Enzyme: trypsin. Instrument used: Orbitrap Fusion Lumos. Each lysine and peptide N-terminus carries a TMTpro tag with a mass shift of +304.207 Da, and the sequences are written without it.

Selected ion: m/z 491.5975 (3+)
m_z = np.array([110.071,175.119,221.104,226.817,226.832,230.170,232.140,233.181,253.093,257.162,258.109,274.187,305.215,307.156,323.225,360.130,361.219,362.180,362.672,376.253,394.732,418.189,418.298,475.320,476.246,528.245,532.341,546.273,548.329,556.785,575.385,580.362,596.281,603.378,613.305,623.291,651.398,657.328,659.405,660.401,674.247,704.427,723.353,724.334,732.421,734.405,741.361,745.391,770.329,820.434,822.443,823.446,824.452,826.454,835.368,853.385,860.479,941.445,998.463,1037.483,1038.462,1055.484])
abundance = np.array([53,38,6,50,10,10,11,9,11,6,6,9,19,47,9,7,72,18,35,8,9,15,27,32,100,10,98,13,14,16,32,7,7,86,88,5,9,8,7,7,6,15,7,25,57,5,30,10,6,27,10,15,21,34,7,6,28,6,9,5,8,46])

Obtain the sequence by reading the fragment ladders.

The precursor at m/z 491.5975, charge 3+, has a neutral mass of 1471.771 Da.

y ladder as read from the C-terminus, with water plus a proton (19.018) as the base:
y1 175.119: +156.101 = R
y2 274.187: +99.068 = V
y3 361.219: +87.032 = S
y4 476.246: +115.027 = D
y5 613.305: +137.059 = H
y6 741.361: +128.056 = Q
y8 941.445: +200.084 = possibly A + E
y9 998.463: +57.018 = G
y10 1055.484: +57.021 = G
Last y -> MH+ (whole peptide): 417.29 = L/I with the terminal +304.21

b-ion series, N-terminus onward, starting at 1.007 (a proton):
b1 418.298: +417.291 = L/I with the terminal +304.21
b2 475.320: +57.022 = G
b3 532.341: +57.021 = G
b4 603.378: +71.037 = A
b5 732.421: +129.043 = possibly E
b6 860.479: +128.058 = Q

Combined: LGGA(129.043 Da)QHDSVR. These steps give only the mass of each gap. Mass does not tell L from I, so L stands for either.

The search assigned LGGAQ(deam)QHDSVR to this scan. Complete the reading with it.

Q(deam) accounts for the 129.043 gap (calc. 129.043).
Whole peptide: calculated 1471.770 Da, measured 1471.771.

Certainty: high
Fragment ions:
- 110.071: imm H
- 175.119: y1
- 253.093: int HD
- 257.162: y2-NH3
- 258.109: int Q(deam)Q
- 274.187: y2
- 305.215: whole tag
- 307.156: y5^2+
- 361.219: y3
- 362.180: y6-H2O^2+
- 362.672: y6-NH3^2+
- 418.298: b1
- 475.320: b2
- 476.246: y4
- 528.245: y10^2+
- 532.341: b3
- 556.785: b8^2+
- 575.385: a4
- 596.281: y5-NH3
- 603.378: b4
- 613.305: y5
- 704.427: a5
- 723.353: y6-H2O
- 724.334: y6-NH3
- 732.421: b5
- 741.361: y6
- 853.385: y7-NH3
- 860.479: b6
- 941.445: y8
- 998.463: y9
- 1037.483: y10-H2O
- 1038.462: y10-NH3
- 1055.484: y10